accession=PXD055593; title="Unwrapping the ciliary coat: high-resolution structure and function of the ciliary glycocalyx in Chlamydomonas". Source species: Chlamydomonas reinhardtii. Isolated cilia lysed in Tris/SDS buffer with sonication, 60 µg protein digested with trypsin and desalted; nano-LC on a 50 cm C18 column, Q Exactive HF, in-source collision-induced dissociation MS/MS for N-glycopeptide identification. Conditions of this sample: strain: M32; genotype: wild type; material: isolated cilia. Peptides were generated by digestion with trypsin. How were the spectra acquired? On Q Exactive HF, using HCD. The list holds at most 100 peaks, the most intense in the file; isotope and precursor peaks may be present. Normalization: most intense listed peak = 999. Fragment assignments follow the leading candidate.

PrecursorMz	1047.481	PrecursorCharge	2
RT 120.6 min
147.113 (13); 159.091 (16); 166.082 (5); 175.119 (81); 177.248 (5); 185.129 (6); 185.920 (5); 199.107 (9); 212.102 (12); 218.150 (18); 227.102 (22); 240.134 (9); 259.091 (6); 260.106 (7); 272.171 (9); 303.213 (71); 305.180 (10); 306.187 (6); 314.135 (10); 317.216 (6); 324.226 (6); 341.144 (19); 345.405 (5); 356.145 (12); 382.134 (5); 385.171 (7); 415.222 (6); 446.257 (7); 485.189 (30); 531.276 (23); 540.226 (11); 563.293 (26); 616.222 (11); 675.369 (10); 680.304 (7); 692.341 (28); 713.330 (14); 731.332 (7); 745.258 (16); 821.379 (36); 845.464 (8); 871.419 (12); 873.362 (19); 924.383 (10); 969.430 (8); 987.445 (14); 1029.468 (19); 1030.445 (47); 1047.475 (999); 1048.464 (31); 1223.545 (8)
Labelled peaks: 147.113 is y1 | 159.091 is imm. W | 185.129 is b2 | 218.150 is y2 | 305.180 is y3 | 531.276 is y5 | 731.332 is y13-H2O++ | 871.419 is y8 | 924.383 is b8 | 1047.475 is p++ | 1223.545 is b10
Top candidate: ALWDEHGDWLPNEPESAK
Probability correct: 90%
Other candidates: none
Mods: none | Chemical formula: C94H132N24O31 | Monoisotopic mass: 2092.9490 Da | Explained intensity: 63% | Bonds covered: 7 of 17 | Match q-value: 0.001 | From protein: Flagellar associated protein (CHLRE_12g536600v5, A0A2K3D574) | Organism: Chlamydomonas reinhardtii | Precursor neutral mass: 2092.947 Da | Order not fixed by the main ion series: A1-L2, W3-D8, W9-L10, P11-E13, P14-E15